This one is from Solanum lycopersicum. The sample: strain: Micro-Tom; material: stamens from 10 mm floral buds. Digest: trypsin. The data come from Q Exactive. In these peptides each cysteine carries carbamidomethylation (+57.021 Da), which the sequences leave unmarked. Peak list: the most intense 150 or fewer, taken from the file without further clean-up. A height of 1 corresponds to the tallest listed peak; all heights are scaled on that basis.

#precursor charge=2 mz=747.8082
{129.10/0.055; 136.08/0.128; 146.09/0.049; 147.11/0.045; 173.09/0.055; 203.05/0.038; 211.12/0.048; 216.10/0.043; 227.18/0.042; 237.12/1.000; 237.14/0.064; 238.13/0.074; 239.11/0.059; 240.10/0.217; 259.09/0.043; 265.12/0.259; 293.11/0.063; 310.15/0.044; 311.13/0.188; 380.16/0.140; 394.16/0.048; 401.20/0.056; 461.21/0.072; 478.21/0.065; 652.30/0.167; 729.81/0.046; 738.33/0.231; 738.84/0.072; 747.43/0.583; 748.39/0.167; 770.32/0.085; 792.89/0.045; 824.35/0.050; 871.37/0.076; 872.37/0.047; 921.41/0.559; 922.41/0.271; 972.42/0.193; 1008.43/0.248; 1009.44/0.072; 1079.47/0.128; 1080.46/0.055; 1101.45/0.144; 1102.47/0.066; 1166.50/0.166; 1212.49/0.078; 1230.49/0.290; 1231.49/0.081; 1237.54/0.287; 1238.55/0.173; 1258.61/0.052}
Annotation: 147.11: y1, 478.21: y4, 770.32: y6, 871.37: y7, 972.42: y8, 1101.45: y9, 1230.49: y10, 265.12: b2, 394.16: b3, 129.10: y1-H2O, 1212.49: y10-H2O, 237.12: a2, 259.09: int. EE, 136.08: imm Y, 238.13: a2 isotope, 872.37: y7 isotope, 1231.49: y10 isotope
Matches:
1. TYEETTYEDSEK, 99%
PTMs: none | Molecular formula: C63H91N13O29 | Calculated mass: 1493.6046 Da | Precursor mass error: -1.8 ppm | Intensity explained: 37% | Peptide ends: one end was not made by the enzyme | Residues the ladder does not order: T1-Y2, Y7-E8, D9-E11